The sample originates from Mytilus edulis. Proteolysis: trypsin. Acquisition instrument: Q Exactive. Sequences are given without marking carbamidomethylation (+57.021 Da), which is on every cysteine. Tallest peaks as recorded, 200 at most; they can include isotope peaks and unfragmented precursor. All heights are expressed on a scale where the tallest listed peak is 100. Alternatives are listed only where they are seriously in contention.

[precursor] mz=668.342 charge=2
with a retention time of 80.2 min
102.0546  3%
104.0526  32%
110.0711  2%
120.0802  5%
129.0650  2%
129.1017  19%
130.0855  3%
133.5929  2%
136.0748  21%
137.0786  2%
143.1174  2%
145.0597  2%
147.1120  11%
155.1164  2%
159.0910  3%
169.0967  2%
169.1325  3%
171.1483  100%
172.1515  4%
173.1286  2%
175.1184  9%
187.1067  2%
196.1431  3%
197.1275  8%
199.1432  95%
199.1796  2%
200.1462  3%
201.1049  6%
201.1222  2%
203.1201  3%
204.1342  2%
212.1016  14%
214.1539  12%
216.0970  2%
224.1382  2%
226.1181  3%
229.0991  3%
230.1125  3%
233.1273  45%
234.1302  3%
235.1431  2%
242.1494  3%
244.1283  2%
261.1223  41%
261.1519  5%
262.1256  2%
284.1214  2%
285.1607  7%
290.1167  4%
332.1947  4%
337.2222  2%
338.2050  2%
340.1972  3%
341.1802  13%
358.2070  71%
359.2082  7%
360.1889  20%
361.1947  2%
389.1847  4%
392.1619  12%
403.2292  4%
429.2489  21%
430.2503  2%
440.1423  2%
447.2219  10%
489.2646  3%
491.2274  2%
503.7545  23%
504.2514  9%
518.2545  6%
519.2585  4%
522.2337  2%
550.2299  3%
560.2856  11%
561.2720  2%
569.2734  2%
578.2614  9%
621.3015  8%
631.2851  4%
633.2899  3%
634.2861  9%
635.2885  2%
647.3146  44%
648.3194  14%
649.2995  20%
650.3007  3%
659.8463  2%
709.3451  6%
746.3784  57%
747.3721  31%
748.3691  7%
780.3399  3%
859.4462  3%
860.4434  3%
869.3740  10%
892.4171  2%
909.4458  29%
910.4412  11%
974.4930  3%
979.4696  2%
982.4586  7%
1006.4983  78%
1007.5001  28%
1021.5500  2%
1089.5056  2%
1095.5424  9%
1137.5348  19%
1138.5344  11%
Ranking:
1) VVMPYVSMAPNK (very strong)
PTMs: none
Elemental formula: C60H98N14O16S2
Monoisotopic mass: 1334.6727 Da
Intensity explained: 78%
Protein match: Integrin beta (MEDL_31186, A0A8S3SKP9)
Protein's organism: Mytilus edulis
Order not fixed by the main ion series: M8-A9
Ions assigned:
m/z 104.0526: imm M
m/z 129.1017: y1-H2O
m/z 130.0855: y1-NH3
m/z 136.0748: imm Y
m/z 137.0786: imm Y iso1
m/z 147.1120: y1
m/z 169.0967: int(AP)
m/z 171.1483: a2
m/z 172.1515: a2 iso1
m/z 187.1067: int(VS)
m/z 199.1432: b2
m/z 200.1462: b2 iso1
m/z 201.1049: int(MP-CO)
m/z 212.1016: int(PN)
m/z 229.0991: int(MP)
m/z 233.1273: int(PY-CO)
m/z 234.1302: int(PY-CO) iso1
m/z 244.1283: y2-NH3
m/z 261.1223: int(PY)
m/z 261.1519: y2
m/z 262.1256: int(PY) iso1
m/z 290.1167: int(SMA)
m/z 340.1972: y3-H2O
m/z 341.1802: y3-NH3
m/z 358.2070: y3
m/z 359.2082: y3 iso1
m/z 360.1889: int(PYV)
m/z 361.1947: int(PYV) iso1
m/z 389.1847: int(VSMA)
m/z 392.1619: int(MPY)
m/z 447.2219: int(PYVS)
m/z 491.2274: int(VMPY)
m/z 503.7545: y9++
m/z 504.2514: y9++ iso1
m/z 560.2856: y5
m/z 569.2734: y10++
m/z 578.2614: int(PYVSM)
m/z 647.3146: y6
m/z 648.3194: y6 iso1
m/z 649.2995: int(PYVSMA)
m/z 650.3007: int(PYVSMA) iso1
m/z 746.3784: y7
m/z 892.4171: y8-NH3
m/z 909.4458: y8
m/z 910.4412: y8 iso1
m/z 1006.4983: y9
m/z 1007.5001: y9 iso1
m/z 1137.5348: y10
m/z 1138.5344: y10 iso1
Likely co-fragmented peptide: QILICGYGEVGK (2+), giving y2 204.1342, b2 242.1494, y5 489.2646, y7 709.3451, y8 869.3740, y9 982.4586, y10 1095.5424